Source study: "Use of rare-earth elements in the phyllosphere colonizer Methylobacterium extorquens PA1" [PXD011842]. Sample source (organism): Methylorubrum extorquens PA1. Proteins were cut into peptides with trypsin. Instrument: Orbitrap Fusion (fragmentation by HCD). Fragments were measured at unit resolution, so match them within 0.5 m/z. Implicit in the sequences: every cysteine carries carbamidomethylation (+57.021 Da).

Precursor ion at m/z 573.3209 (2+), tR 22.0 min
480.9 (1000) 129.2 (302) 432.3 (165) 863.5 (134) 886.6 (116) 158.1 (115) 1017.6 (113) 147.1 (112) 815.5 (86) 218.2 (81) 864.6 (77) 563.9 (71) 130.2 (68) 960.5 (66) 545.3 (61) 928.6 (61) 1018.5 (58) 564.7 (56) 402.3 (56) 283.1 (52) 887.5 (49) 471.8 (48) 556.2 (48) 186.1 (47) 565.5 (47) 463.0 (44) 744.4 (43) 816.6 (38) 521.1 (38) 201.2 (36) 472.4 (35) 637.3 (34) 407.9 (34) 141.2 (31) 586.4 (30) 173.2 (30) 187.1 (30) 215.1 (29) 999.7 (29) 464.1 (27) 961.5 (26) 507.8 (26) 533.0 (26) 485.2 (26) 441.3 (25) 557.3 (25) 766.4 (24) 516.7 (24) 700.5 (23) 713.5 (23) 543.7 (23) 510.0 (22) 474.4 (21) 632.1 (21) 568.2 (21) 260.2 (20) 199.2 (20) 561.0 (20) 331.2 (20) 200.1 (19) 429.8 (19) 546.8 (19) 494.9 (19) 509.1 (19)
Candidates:
  KMGEQAVALAK - 99%
Modified residues: none
Precursor mass error: -0.2 ppm
Intensity explained: 31%
Precursor neutral mass: 1144.627 Da
Fragment matches:
480.9 (1000)(n/a) 129.2 (302)(y1-H2O) 432.3 (165)(n/a) 863.5 (134)(n/a) 886.6 (116)(y9) 158.1 (115)(n/a) 1017.6 (113)(y10) 147.1 (112)(y1) 815.5 (86)(b8) 218.2 (81)(y2) 864.6 (77)(n/a) 563.9 (71)(n/a) 130.2 (68)(n/a) 960.5 (66)(n/a) 545.3 (61)(n/a) 928.6 (61)(b9) 1018.5 (58)(y10 isotope) 564.7 (56)(n/a) 402.3 (56)(y4) 283.1 (52)(n/a) 887.5 (49)(y9 isotope) 471.8 (48)(n/a) 556.2 (48)(b5-H2O) 186.1 (47)(n/a) 565.5 (47)(n/a) 463.0 (44)(n/a) 744.4 (43)(b7) 816.6 (38)(b8 isotope) 521.1 (38)(n/a) 201.2 (36)(y2-NH3) 472.4 (35)(n/a) 637.3 (34)(n/a) 407.9 (34)(n/a) 141.2 (31)(n/a) 586.4 (30)(n/a) 173.2 (30)(n/a) 187.1 (30)(n/a) 215.1 (29)(n/a) 999.7 (29)(n/a) 464.1 (27)(n/a) 961.5 (26)(n/a) 507.8 (26)(n/a) 533.0 (26)(n/a) 485.2 (26)(n/a) 441.3 (25)(n/a) 557.3 (25)(n/a) 766.4 (24)(n/a) 516.7 (24)(n/a) 700.5 (23)(y7) 713.5 (23)(n/a) 543.7 (23)(n/a) 510.0 (22)(n/a) 474.4 (21)(n/a) 632.1 (21)(n/a) 568.2 (21)(n/a) 260.2 (20)(b2) 199.2 (20)(n/a) 561.0 (20)(n/a) 331.2 (20)(y3) 200.1 (19)(n/a) 429.8 (19)(n/a) 546.8 (19)(n/a) 494.9 (19)(n/a) 509.1 (19)(n/a)